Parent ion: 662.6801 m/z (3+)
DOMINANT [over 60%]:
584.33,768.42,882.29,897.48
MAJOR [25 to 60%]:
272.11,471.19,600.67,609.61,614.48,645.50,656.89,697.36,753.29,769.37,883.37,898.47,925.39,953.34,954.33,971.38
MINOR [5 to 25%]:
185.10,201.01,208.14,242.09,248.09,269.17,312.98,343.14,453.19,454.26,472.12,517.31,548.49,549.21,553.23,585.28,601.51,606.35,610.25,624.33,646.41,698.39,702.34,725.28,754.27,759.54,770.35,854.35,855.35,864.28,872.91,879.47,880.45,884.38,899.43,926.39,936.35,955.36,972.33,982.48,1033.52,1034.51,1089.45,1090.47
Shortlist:
#1 ER[Label:13C(6)15N(4)]QEAEEAK[Label:13C(6)15N(2)]EALLQASR[Label:13C(6)15N(4)] (confident)
Mods: a heavy SILAC label on R2, a heavy SILAC label on K9 and a heavy SILAC label on R17 | Elemental formula: C62[13C]18H136N16[15N]10O31 | Backbone bonds with an ion: 13 of 16 | Protein's organism: Homo sapiens
Ions assigned: y1 = 185.10 | y2 = 272.11 | y3 = 343.14 | y4 = 471.19 | y5 = 584.33 | y6 = 697.36 | y7 = 768.42 | y8 = 897.48 | y9 = 1033.52 | y9^2 = 517.31 | b4 = 553.23 | b5 = 624.33 | b6 = 753.29 | b7 = 882.29 | b8 = 953.34 | b9 = 1089.45 | b10^2 = 610.25 | b11^2 = 645.50 | b12^2 = 702.34 | y4-18 = 453.19 | y8-18 = 879.47 | y8-17 = 880.45 | b7-18 = 864.28 | a6 = 725.28 | a7 = 854.35 | precursor-18^3 = 656.89 | y4 iso1 = 472.12 | y5 iso1 = 585.28 | y6 iso1 = 698.39 | b6 iso1 = 754.27 | y7 iso1 = 769.37 | b7 iso1 = 883.37 | y8 iso1 = 898.47 | b8 iso1 = 954.33 | y9 iso1 = 1034.51 | b9 iso1 = 1090.47

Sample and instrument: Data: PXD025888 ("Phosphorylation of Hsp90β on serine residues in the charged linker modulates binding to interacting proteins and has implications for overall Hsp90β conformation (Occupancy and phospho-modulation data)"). Sample species: Homo sapiens. The experiment used Orbitrap Fusion as its mass spectrometer. Fragment masses are of low resolution, good to about 0.5 m/z.